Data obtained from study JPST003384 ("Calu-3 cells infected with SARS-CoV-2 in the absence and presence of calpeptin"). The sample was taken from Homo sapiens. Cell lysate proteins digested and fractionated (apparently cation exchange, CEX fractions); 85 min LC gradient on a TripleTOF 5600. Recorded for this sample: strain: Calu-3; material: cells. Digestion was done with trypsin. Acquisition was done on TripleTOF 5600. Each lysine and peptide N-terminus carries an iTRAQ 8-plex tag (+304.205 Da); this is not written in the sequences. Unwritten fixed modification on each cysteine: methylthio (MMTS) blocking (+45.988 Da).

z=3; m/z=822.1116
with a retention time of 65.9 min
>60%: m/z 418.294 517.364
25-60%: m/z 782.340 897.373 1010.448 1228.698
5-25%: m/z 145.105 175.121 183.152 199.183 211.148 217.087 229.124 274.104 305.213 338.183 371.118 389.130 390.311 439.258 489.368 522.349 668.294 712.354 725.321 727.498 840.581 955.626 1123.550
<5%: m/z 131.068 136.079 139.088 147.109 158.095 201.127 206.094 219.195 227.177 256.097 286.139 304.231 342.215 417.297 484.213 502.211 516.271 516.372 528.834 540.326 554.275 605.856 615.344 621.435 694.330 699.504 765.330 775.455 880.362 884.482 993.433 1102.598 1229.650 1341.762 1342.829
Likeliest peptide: LVPLLDTGDIIIDGGNSEYR [0.99]
Formula: C102[13C]7H178N27[15N]O36; Theoretical neutral mass: 2463.3164 Da; Error: -1.4 ppm; Intensity explained: 73%; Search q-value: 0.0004; Taxon: Homo sapiens
Explained peaks: {"b2": 517.364, "b1": 418.294, "y7": 782.340, "y9": 1010.448, "y8": 897.373, "b9": 1228.698, "b4": 727.498, "y10": 1123.550, "y2": 338.183, "b5": 840.581, "b6": 955.626, "y6": 725.321, "y1": 175.121, "a2": 489.368, "int. DTGD": 389.130, "int. DTG": 274.104, "whole tag": 305.213, "y5": 668.294, "y1-NH3": 158.095, "Imm-Y": 136.079, "int. GDI": 286.139, "y7-NH3": 765.330, "y9-NH3": 993.433, "a4": 699.504}